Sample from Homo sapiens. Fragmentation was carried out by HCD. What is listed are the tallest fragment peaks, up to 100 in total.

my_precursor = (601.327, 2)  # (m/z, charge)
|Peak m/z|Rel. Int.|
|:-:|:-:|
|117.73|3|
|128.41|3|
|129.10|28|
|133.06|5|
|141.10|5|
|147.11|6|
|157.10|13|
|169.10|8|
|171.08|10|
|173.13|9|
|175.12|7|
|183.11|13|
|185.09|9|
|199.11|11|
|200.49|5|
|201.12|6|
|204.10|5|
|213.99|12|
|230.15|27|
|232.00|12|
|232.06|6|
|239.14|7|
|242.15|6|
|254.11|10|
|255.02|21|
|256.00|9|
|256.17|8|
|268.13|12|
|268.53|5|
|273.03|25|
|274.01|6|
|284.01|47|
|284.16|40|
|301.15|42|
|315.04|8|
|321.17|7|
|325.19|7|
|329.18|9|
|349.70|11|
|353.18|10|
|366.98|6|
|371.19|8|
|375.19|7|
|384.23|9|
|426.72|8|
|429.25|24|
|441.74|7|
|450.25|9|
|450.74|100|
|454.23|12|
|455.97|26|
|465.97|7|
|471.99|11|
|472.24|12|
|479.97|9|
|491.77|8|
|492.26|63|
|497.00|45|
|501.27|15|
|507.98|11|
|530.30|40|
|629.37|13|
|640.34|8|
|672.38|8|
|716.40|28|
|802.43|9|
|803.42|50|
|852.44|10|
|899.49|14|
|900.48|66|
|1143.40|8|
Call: LSTPSSVTKPAN
Confidence: 0.99
Modifications: none | Elemental formula: C51H88N14O19 | Theoretical neutral mass: 1200.6350 Da | Explained intensity: 55% | Observed mass: 1200.639 Da
Peak identities: y9^2+ (450.74), y9 (900.48), y10-H2O^2+ (492.26), y8 (803.42), y3 (301.15), y5 (530.30), b3-H2O (284.16), y7 (716.40), internal TK (230.15), y4 (429.25), y10^2+ (501.27), b2-H2O (183.11), y6 (629.37), internal PS-CO (157.10), y7-H2O^2+ (349.70), internal TP (199.11), internal PS (185.09), a2 (173.13), internal PA (169.10), internal PSSV (371.19), internal SSVT (375.19), y9-H2O^2+ (441.74), b2 (201.12), y2 (204.10), y1 (133.06), internal PA-CO (141.10)